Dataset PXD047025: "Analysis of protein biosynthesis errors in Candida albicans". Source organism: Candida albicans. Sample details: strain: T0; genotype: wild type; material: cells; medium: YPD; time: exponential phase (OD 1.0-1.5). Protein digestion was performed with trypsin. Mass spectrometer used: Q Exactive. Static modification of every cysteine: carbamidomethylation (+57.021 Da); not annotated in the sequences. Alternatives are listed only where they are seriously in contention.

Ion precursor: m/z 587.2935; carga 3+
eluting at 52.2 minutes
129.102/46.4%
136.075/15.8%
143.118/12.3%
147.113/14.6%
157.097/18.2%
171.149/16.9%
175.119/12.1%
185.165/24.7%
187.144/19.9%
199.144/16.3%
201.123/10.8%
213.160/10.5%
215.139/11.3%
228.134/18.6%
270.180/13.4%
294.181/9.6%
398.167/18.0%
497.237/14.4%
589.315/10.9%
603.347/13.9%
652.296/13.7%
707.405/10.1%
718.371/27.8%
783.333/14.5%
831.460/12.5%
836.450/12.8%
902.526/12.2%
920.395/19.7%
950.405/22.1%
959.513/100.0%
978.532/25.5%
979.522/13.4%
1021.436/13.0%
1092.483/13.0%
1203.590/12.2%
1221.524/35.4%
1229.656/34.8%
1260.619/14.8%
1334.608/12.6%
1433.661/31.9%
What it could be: {"GVAVVIEATHMCMVSR": 0.99}
Mass error: +0.4 ppm | Share of listed intensity explained: 49% | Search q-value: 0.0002 | Protein: GTP cyclohydrolase 1 (CAALFM_C504720CA, A0A1D8PP19) | Protein positions: 230-245 | Protein's organism: Candida albicans | Precursor neutral mass: 1758.859 Da
Annotation:
129.102/46.4% [a(2)]
136.075/15.8% [unknown]
143.118/12.3% [unknown]
147.113/14.6% [unknown]
157.097/18.2% [b(2)]
171.149/16.9% [VV-CO internal]
175.119/12.1% [y(1)]
185.165/24.7% [unknown]
187.144/19.9% [unknown]
199.144/16.3% [VV internal]
201.123/10.8% [unknown]
213.160/10.5% [unknown]
215.139/11.3% [unknown]
228.134/18.6% [b(3)]
270.180/13.4% [unknown]
294.181/9.6% [unknown]
398.167/18.0% [unknown]
497.237/14.4% [unknown]
589.315/10.9% [unknown]
603.347/13.9% [unknown]
652.296/13.7% [y(5)]
707.405/10.1% [unknown]
718.371/27.8% [unknown]
783.333/14.5% [y(6)]
831.460/12.5% [unknown]
836.450/12.8% [unknown]
902.526/12.2% [unknown]
920.395/19.7% [y(7)]
950.405/22.1% [unknown]
959.513/100.0% [b(10)-H2O]
978.532/25.5% [unknown]
979.522/13.4% [unknown]
1021.436/13.0% [y(8)]
1092.483/13.0% [y(9)]
1203.590/12.2% [unknown]
1221.524/35.4% [y(10)]
1229.656/34.8% [unknown]
1260.619/14.8% [unknown]
1334.608/12.6% [y(11)]
1433.661/31.9% [y(12)]
Probably mixed in: VLGALDIEVSR (2+, m/z 586.34): b(2) 213.160, b(3) 270.180, y(5) 603.347, y(6) 718.371, y(7) 831.460